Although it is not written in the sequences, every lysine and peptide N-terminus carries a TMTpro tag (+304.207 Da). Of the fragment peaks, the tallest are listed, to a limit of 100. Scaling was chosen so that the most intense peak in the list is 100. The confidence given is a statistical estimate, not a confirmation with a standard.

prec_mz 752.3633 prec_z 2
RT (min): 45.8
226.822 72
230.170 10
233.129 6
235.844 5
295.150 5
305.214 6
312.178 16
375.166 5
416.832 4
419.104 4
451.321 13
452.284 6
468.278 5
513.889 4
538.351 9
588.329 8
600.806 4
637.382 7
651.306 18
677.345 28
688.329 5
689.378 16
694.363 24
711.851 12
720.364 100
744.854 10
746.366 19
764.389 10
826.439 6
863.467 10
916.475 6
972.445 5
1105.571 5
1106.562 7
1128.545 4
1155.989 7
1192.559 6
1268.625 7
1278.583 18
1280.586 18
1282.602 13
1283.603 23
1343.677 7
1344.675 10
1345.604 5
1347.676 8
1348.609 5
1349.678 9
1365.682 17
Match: YYDLGM[Oxidation]EHR - strong, 90%
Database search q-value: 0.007
Protein match: Isocitrate dehydrogenase [NADP] (icdA, Q6MH39)
Residues the ladder does not order: Y2-D3, L4-G5, M6-E7, H8-R9
Assignments: 720.364: p-CH4SO²⁺, 694.363: y6-CH4SO, 746.366: b3, 312.178: y2, 1192.559: b7, 305.214: tag ion, 916.475: b5, 468.278: b1, 295.150: y2-NH3

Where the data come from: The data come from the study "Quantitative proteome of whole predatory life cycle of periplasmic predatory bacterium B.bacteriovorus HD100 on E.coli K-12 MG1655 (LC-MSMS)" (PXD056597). This one is from Bdellovibrio bacteriovorus HD100. Sample details: strain: HD100 and K-12 MG1655; material: cell pellet; genotype: wild type; medium: Ca/HEPES buffer. The enzyme used for digestion was trypsin. Measured on Orbitrap Fusion Lumos.